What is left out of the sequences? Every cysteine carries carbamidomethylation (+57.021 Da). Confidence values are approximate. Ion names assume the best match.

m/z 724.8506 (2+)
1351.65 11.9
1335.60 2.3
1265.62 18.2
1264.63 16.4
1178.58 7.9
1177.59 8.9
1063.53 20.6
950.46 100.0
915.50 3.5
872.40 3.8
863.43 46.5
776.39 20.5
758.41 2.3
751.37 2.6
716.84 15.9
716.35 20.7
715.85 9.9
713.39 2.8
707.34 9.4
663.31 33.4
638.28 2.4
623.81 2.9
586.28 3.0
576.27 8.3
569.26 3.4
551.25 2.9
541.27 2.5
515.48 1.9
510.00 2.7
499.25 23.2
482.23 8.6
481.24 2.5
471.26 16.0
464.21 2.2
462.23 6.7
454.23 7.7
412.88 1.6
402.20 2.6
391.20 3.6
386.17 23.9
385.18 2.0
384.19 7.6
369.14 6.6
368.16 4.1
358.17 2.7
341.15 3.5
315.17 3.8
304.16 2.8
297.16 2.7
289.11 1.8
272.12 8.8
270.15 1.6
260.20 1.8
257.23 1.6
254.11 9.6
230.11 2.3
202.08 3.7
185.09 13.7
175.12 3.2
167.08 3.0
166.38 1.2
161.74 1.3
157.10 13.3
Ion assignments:
157.10	a2
167.08	b2-H2O
175.12	y1
185.09	b2
202.08	internal SN
254.11	b3-H2O
272.12	b3
289.11	internal SSN
297.16	internal SNL-H2O
304.16	y2
315.17	internal SNL
358.17	a4
368.16	b4-H2O
369.14	b4-NH3
386.17	b4
391.20	y3
402.20	internal SSNL
462.23	y4
471.26	a5
481.24	b5-H2O
482.23	b5-NH3
499.25	b5
569.26	b6-NH3
576.27	y5
586.28	b6
623.81	y12-H2O++
663.31	y6
715.85	prec-H2O++
716.35	prec-NH3++
776.39	y7
863.43	y8
950.46	y9
1063.53	y10
1177.59	y11
1264.63	y12
1265.62	y12 M+1
1351.65	y13
Candidates, best first:
- PSSNLSSLSNASER - very strong, 99%
Mods: none
Chemical formula: C57H97N19O25
Monoisotopic mass: 1447.6903 Da
Source protein: Bromodomain-containing protein 9 (BRD9, Q9H8M2)
Protein positions: 546-559
Protein's organism: Homo sapiens
Measured neutral mass: 1447.687 Da
Order not shown by the fragments: none

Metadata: The sample was sourced from Homo sapiens. The proteins were cleaved with trypsin. Fragmentation | HCD.